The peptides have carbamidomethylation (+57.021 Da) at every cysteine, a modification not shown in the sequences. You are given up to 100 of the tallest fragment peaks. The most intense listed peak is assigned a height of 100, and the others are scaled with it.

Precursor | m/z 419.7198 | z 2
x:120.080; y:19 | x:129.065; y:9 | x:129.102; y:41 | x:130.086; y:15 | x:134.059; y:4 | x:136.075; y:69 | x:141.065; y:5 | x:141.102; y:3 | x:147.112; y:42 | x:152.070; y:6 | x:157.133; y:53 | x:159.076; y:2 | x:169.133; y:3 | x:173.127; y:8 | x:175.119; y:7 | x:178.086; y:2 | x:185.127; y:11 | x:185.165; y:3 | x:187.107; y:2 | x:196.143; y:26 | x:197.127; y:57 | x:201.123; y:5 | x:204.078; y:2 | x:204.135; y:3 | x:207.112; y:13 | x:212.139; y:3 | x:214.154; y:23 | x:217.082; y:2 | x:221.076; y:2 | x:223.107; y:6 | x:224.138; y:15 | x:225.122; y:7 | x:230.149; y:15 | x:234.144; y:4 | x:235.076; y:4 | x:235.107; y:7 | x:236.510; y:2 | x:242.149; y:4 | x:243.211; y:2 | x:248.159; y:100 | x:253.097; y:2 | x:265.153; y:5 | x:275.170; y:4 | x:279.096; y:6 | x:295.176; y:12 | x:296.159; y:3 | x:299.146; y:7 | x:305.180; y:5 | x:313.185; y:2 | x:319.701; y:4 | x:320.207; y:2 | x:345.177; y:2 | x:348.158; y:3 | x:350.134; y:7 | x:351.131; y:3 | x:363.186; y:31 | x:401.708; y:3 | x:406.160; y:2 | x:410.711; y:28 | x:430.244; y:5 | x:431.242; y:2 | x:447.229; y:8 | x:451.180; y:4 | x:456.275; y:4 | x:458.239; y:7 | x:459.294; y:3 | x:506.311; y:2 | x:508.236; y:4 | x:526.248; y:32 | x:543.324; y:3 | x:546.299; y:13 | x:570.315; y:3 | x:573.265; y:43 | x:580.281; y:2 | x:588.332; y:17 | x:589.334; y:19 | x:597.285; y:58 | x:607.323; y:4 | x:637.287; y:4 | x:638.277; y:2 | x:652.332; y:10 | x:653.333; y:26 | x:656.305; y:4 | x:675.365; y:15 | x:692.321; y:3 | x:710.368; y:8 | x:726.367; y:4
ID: QLAYDTK
Posterior probability: 99%
Calculated mass: 837.4232 Da
Mass error: +2.2 ppm
Matched intensity: 64%
Cleavages seen: 6 of 6
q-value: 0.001
Organism: Caenorhabditis elegans
Precursor neutral mass: 837.425 Da
Ions assigned:
m/z 129.102: y1-H2O
m/z 130.086: y1-NH3
m/z 136.075: imm. Y
m/z 147.112: y1
m/z 157.133: int LA-CO
m/z 185.127: int LA
m/z 207.112: int AY-CO
m/z 214.154: a2
m/z 217.082: int DT
m/z 224.138: b2-H2O
m/z 225.122: b2-NH3
m/z 230.149: y2-H2O
m/z 235.107: int AY
m/z 242.149: b2
m/z 248.159: y2
m/z 279.096: int YD
m/z 295.176: b3-H2O
m/z 296.159: b3-NH3
m/z 299.146: y5^2
m/z 313.185: b3
m/z 345.177: y3-H2O
m/z 350.134: int AYD
m/z 363.186: y3
m/z 410.711: parent-H2O^2
m/z 451.180: int AYDT
m/z 458.239: b4-H2O
m/z 508.236: y4-H2O
m/z 526.248: y4
m/z 573.265: b5-H2O
m/z 597.285: y5
m/z 692.321: b6
m/z 710.368: y6

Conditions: The sample under study is from Caenorhabditis elegans. Sample details: material: embryos; treatment: heat stress (26 °C); extract: GFP-Trap immunoprecipitation. Peptides were generated by digestion with trypsin. Instrument = Orbitrap Exploris 480; fragmentation = HCD.